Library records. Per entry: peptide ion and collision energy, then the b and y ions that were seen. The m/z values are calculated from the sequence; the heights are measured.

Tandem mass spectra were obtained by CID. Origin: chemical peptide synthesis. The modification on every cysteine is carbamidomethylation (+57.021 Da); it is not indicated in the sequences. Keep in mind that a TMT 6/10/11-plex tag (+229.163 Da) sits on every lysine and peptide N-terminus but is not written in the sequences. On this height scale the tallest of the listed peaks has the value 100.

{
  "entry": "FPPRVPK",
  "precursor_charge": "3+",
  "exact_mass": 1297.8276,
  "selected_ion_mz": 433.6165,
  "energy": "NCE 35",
  "ms2": [[188.642, 2, "y1++"], [286.702, 2, "y3++"], [364.753, 51, "y4++"], [376.276, 28, "y1"], [377.239, 33, "b1"], [413.279, 5, "y5++"], [413.760, 25, "b5++"], [462.287, 51, "b6++"], [473.328, 56, "y2"], [474.291, 19, "b2"], [571.344, 78, "b3"], [572.397, 100, "y3"]]
}

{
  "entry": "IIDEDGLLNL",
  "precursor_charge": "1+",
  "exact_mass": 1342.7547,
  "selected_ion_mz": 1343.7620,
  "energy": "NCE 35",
  "ms2": [[456.338, 7, "b2"], [571.365, 46, "b3"], [700.408, 13, "b4"], [815.435, 94, "b5"], [872.456, 32, "b6"], [985.540, 94, "b7"], [1001.515, 2, "y9"], [1098.624, 100, "b8"], [1212.667, 74, "b9"]]
}

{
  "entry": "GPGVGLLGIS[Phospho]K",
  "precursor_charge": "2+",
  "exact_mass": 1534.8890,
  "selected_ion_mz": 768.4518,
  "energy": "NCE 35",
  "ms2": [[287.192, 3, "b1"], [376.276, 22, "y1"], [441.266, 2, "b3"], [540.334, 8, "b4"], [543.274, 100, "y2"], [548.322, 2, "y8++"], [576.833, 2, "y9++"], [597.356, 7, "b5"], [625.360, 4, "y10++"], [656.358, 3, "y3"], [710.440, 64, "b6"], [713.380, 5, "y4"], [823.524, 12, "b7"], [826.464, 3, "y5"], [880.545, 5, "b8"], [939.548, 4, "y6"], [993.629, 8, "b9"], [996.569, 5, "y7"], [1095.638, 2, "y8"], [1152.659, 2, "y9"], [1160.628, 6, "b10"], [1249.712, 2, "y10"]]
}

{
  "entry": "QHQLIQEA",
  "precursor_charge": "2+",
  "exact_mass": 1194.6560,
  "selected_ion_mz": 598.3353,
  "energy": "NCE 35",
  "ms2": [[347.156, 7, "y3"], [358.229, 1, "b1"], [368.719, 15, "b4++"], [419.725, 2, "y7++"], [425.261, 19, "b5++"], [460.240, 4, "y4"], [489.290, 72, "b6++"], [495.288, 7, "b2"], [553.811, 100, "b7++"], [573.324, 3, "y5"], [623.346, 7, "b3"], [701.383, 3, "y6"], [736.430, 17, "b4"], [838.442, 2, "y7"], [849.514, 46, "b5"], [977.573, 3, "b6"]]
}

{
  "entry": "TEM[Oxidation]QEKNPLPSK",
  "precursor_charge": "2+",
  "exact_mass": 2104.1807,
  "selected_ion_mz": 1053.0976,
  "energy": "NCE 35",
  "ms2": [[331.218, 1, "b1"], [376.276, 13, "y1"], [442.774, 2, "y6++"], [460.260, 6, "b2"], [463.308, 4, "y2"], [560.361, 100, "y3"], [621.403, 1, "y7++"], [668.353, 3, "b7++"], [673.445, 4, "y4"], [685.924, 3, "y8++"], [716.879, 4, "b8++"], [735.354, 3, "b4"], [749.953, 7, "y9++"], [770.497, 32, "y5"], [773.421, 8, "b9++"], [864.397, 10, "b5"], [865.463, 2, "b11++"], [884.540, 12, "y6"], [887.992, 4, "y11++"], [1221.655, 10, "b6"], [1241.798, 8, "y7"], [1335.698, 32, "b7"], [1370.841, 3, "y8"], [1498.899, 1, "y9"], [1545.835, 67, "b9"], [1645.935, 4, "y10"], [1729.919, 3, "b11"]]
}

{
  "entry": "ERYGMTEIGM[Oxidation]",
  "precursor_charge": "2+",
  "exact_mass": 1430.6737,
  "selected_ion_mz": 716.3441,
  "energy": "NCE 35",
  "ms2": [[223.075, 6, "y2"], [336.159, 6, "y3"], [359.213, 6, "b1"], [433.723, 2, "b5++"], [484.247, 7, "b6++"], [515.314, 6, "b2"], [548.768, 100, "b7++"], [566.249, 1, "y5"], [605.310, 99, "b8++"], [633.821, 83, "b9++"], [678.377, 3, "b3"], [697.290, 2, "y6"], [735.399, 3, "b4"], [866.439, 9, "b5"], [917.374, 3, "y8"], [967.487, 5, "b6"], [1073.475, 7, "y9"], [1096.529, 24, "b7"], [1209.614, 20, "b8"], [1266.635, 11, "b9"]]
}

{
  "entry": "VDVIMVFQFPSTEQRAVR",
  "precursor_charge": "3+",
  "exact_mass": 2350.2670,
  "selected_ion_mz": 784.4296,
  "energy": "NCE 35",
  "ms2": [[315.196, 27, "y5++"], [329.239, 8, "b1"], [345.224, 10, "y3"], [379.717, 5, "y6++"], [430.241, 2, "y7++"], [444.266, 48, "b2"], [501.326, 5, "y4"], [522.283, 14, "y9++"], [543.334, 22, "b3"], [595.817, 13, "y10++"], [629.384, 8, "y5"], [656.418, 54, "b4"], [659.847, 10, "y11++"], [733.381, 14, "y12++"], [758.427, 16, "y6"], [787.459, 25, "b5"], [848.435, 16, "y14++"], [859.474, 6, "y7"], [886.527, 62, "b6"], [904.977, 51, "y15++"], [946.506, 19, "y8"], [954.512, 100, "y16++"], [1004.032, 16, "b15++"], [1012.025, 57, "y17++"], [1033.595, 19, "b7"], [1039.551, 29, "b16++"], [1043.559, 19, "y9"], [1089.085, 94, "b17++"], [1161.654, 16, "b8"], [1190.628, 5, "y10"], [1308.722, 10, "b9"], [1318.686, 2, "y11"], [1593.855, 5, "b12"], [1722.897, 5, "b13"]]
}

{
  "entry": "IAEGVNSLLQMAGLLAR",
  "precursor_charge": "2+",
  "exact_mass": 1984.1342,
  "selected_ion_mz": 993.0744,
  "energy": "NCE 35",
  "ms2": [[343.254, 32, "b1"], [359.240, 4, "y3"], [414.291, 25, "b2"], [472.324, 10, "y4"], [529.346, 14, "y5"], [543.334, 51, "b3"], [586.845, 1, "y11++"], [600.355, 54, "b4"], [643.866, 2, "y12++"], [693.400, 15, "y13++"], [699.424, 34, "b5"], [731.423, 25, "y7"], [786.432, 3, "y15++"], [813.467, 32, "b6"], [821.951, 2, "y16++"], [859.482, 31, "y8"], [900.499, 44, "b7"], [972.566, 37, "y9"], [1013.583, 32, "b8"], [1085.650, 29, "y10"], [1126.667, 32, "b9"], [1172.682, 29, "y11"], [1254.725, 27, "b10"], [1286.725, 65, "y12"], [1385.766, 32, "b11"], [1442.815, 93, "y14"], [1456.803, 16, "b12"], [1513.825, 13, "b13"], [1571.857, 39, "y15"], [1626.909, 16, "b14"], [1642.895, 100, "y16"], [1739.993, 8, "b15"], [1811.030, 15, "b16"]]
}

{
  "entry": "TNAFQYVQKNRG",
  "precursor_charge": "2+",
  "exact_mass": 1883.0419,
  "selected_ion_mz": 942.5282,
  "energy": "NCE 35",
  "ms2": [[331.218, 10, "b1"], [346.183, 5, "y3"], [445.261, 21, "b2"], [516.298, 23, "b3"], [611.349, 3, "y8++"], [663.366, 31, "b4"], [684.883, 3, "y9++"], [703.441, 23, "y4"], [720.401, 15, "y10++"], [769.940, 13, "b9++"], [777.423, 23, "y11++"], [791.425, 51, "b5"], [826.962, 15, "b10++"], [831.500, 36, "y5"], [905.012, 100, "b11++"], [930.568, 15, "y6"], [954.488, 26, "b6"], [1053.557, 33, "b7"], [1093.632, 38, "y7"], [1181.615, 15, "b8"], [1221.690, 38, "y8"], [1368.759, 26, "y9"], [1439.796, 10, "y10"], [1538.873, 8, "b9"], [1553.839, 18, "y11"], [1652.916, 3, "b10"]]
}

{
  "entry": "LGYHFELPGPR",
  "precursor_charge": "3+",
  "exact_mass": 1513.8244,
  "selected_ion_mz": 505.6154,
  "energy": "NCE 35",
  "ms2": [[175.119, 1, "y1"], [213.627, 2, "y4++"], [329.193, 6, "y3"], [343.254, 2, "b1"], [350.703, 93, "b4++"], [400.276, 2, "b2"], [408.224, 4, "y7++"], [424.237, 38, "b5++"], [426.246, 91, "y4"], [476.754, 6, "y8++"], [488.758, 100, "b6++"], [539.330, 34, "y5"], [545.300, 76, "b7++"], [558.285, 2, "y9++"], [563.339, 54, "b3"], [586.796, 1, "y10++"], [593.827, 2, "b8++"], [622.337, 7, "b9++"], [668.373, 50, "y6"], [670.864, 4, "b10++"], [700.398, 28, "b4"], [815.441, 39, "y7"], [976.509, 1, "b6"]]
}

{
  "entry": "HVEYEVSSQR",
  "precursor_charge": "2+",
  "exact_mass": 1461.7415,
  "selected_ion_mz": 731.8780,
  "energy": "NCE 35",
  "ms2": [[303.178, 4, "y2"], [367.229, 62, "b1"], [390.210, 6, "y3"], [444.227, 18, "b5++"], [466.298, 37, "b2"], [477.242, 13, "y4"], [493.761, 10, "b6++"], [537.277, 6, "b7++"], [548.767, 2, "y9++"], [576.310, 68, "y5"], [595.340, 65, "b3"], [644.822, 6, "b9++"], [705.353, 19, "y6"], [758.403, 16, "b4"], [868.416, 64, "y7"], [887.446, 70, "b5"], [986.514, 40, "b6"], [997.458, 65, "y8"], [1073.547, 15, "b7"], [1096.527, 100, "y9"], [1160.578, 4, "b8"], [1288.637, 14, "b9"]]
}

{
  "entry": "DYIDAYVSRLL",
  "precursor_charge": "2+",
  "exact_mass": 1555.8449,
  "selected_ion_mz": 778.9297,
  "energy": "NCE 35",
  "ms2": [[345.197, 16, "b1"], [401.287, 1, "y3"], [488.319, 3, "y4"], [508.260, 12, "b2"], [587.388, 4, "y5"], [621.345, 11, "b3"], [656.840, 45, "b9++"], [713.382, 17, "b10++"], [736.371, 100, "b4"], [750.451, 6, "y6"], [807.409, 15, "b5"], [821.488, 95, "y7"], [936.515, 12, "y8"], [970.472, 19, "b6"], [1049.599, 7, "y9"], [1069.540, 10, "b7"], [1156.572, 3, "b8"], [1212.662, 14, "y10"]]
}

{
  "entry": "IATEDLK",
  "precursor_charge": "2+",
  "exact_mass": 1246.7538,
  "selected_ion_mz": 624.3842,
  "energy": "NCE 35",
  "ms2": [[343.254, 22, "b1"], [376.276, 14, "y1"], [414.291, 13, "b2"], [489.360, 100, "y2"], [515.339, 8, "b3"], [604.387, 15, "y3"], [644.382, 10, "b4"], [733.429, 9, "y4"], [759.409, 93, "b5"], [834.477, 21, "y5"], [872.493, 8, "b6"], [905.514, 45, "y6"]]
}